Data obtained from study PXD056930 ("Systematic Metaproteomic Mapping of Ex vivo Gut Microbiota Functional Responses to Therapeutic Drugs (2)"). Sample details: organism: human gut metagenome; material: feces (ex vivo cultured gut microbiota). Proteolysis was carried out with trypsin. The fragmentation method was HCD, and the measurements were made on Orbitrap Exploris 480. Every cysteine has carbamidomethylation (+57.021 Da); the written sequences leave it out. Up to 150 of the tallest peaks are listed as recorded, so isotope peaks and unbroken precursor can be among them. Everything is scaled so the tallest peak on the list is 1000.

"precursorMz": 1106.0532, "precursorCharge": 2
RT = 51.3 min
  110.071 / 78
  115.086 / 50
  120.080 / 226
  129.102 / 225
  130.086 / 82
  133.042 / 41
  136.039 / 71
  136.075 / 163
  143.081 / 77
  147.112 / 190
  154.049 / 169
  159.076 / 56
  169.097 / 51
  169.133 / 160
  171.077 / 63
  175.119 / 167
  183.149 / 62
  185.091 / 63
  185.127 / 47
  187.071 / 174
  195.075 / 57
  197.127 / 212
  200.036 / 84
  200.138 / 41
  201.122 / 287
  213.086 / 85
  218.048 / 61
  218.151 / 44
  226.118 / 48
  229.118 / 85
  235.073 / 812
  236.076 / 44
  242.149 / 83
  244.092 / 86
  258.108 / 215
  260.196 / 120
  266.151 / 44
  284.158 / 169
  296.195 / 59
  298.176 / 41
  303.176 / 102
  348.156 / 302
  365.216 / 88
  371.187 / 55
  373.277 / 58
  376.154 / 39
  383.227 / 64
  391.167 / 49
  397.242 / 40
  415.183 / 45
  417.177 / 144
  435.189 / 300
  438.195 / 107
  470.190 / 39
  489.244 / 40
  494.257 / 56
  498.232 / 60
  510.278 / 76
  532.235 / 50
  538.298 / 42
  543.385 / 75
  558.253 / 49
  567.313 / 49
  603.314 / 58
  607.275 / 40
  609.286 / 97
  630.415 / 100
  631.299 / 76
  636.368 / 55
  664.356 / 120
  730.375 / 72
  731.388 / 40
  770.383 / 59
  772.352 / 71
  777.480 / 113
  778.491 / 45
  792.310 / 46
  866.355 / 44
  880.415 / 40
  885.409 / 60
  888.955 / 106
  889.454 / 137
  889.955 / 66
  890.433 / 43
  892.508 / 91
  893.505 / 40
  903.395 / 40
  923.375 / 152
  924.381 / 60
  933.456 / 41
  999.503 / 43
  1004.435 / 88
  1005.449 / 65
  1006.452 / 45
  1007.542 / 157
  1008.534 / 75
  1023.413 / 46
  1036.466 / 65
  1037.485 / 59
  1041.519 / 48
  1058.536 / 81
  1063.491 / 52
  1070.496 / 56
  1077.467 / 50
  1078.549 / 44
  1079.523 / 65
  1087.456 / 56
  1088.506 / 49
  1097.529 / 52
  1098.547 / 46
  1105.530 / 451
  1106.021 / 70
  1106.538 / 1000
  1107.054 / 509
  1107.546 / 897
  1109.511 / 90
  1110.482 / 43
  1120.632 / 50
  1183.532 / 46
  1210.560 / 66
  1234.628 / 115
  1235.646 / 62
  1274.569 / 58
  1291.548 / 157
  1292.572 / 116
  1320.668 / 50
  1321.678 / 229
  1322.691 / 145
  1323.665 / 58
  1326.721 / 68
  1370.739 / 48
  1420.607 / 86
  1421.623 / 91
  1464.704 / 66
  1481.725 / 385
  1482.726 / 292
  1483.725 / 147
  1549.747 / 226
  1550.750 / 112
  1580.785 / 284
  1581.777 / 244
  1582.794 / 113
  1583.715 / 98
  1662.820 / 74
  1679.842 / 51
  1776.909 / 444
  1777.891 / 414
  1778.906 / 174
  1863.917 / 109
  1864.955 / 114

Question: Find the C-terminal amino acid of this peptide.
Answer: K = lysine.

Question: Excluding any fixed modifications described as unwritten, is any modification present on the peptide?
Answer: Yes. To be listed: oxidation on M2.

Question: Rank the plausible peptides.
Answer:
- SM[+15.9949]ISPVVCSNIDDFSGLIIK | 99%

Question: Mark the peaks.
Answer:
- 147.112: y1 +K
- 260.196: y2 +I
- 373.277: y3 +I
- 543.385: y5 +GL
- 630.415: y6 +S
- 777.480: y7 +F
- 892.508: y8 +D
- 1007.542: y9 +D
- 1120.632: y10 +I
- 1321.678: y12 +SN
- 1481.725: y13 +C
- 1580.785: y14 +V
- 1679.842: y15 +V
- 1776.909: y16 +P
- 888.955: y16^2
- 1863.917: y17 +S
- 235.073: b2 +SM[+15.9949]
- 348.156: b3 +I
- 435.189: b4 +S
- 532.235: b5 +P
- 631.299: b6 +V
- 730.375: b7 +V
- 129.102: y1-H2O
- 130.086: y1-NH3
- 1464.704: y13-NH3
- 1662.820: y15-NH3
- 171.077: b2-CH4SO
- 284.158: b3-CH4SO
- 371.187: b4-CH4SO
- 417.177: b4-H2O
- 567.313: b6-CH4SO
- 603.314: a6
- 1097.529: prec-NH3^2
- 169.133: internal PV-CO
- 185.091: internal SP
- 197.127: internal PV
- 201.122: internal IS
- 229.118: internal ID
- 296.195: internal PVV
- 298.176: internal ISP
- 383.227: internal SPVV
- 397.242: internal ISPV
- 120.080: Imm-F
- 133.042: Imm-C(cam)
- 236.076: b2+i
- 889.454: y16^2+i
- 889.955: y16^2+2i
- 893.505: y8+i
- 1322.691: y12+i
- 1482.726: y13+i
- 1483.725: y13+2i
- 1581.777: y14+i